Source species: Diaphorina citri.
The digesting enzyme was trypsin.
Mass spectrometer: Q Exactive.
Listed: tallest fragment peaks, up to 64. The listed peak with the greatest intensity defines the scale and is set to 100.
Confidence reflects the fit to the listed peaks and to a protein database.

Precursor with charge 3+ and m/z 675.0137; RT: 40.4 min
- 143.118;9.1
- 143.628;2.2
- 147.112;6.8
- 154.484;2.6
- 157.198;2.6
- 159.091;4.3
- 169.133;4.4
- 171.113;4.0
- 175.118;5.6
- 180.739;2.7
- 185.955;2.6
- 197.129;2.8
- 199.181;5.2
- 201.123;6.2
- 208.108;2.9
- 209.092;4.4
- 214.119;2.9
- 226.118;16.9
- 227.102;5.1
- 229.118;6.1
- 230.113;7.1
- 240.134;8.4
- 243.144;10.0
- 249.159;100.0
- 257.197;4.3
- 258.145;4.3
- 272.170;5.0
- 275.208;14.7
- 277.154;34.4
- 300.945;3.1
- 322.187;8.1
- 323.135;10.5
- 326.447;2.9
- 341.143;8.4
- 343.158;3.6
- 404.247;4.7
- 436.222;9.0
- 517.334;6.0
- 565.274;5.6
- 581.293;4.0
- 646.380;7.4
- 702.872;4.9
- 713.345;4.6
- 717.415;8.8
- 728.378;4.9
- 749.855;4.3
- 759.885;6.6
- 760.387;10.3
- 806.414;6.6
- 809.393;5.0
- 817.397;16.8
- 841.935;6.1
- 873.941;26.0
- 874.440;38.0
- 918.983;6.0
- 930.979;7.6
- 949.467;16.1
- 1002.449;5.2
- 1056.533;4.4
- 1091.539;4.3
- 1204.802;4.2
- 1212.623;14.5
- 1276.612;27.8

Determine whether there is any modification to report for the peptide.
Yes, list oxidation on M9.

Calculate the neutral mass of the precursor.
It is 2022.019 Da, since (m/z − 1.00728) × 3 gives that value.

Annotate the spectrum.
  147.112 y1 +K
  275.208 y2 +K
  404.247 y3 +E
  517.334 y4 +L
  646.380 y5 +E
  717.415 y6 +A
  1276.612 y10
  702.872 y11 2+ +K
  759.885 y12 2+ +N
  817.397 y13 2+ +D
  873.941 y14 2+ +I
  277.154 b2 +YL
  257.197 y2-H2O
  1212.623 y10-CH4SO
  841.935 y14-CH4SO 2+
  1056.533 b9-CH4SO
  249.159 a2
  201.123 internal ID-CO
  209.092 internal PE-H2O
  227.102 internal PE
  229.118 internal ID
  240.134 internal EK-H2O
  243.144 internal NK
  258.145 internal EK
  343.158 internal IDN
  159.091 imm. W
  760.387 y12 2+ isotope
  874.440 y14 2+ isotope

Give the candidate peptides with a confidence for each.
1) YLIDNKPEM[Oxidation]WAELEKK: 98%

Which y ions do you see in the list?
y1, y2, y3, y4, y5, y6, y10, y11, y12, y13 and y14.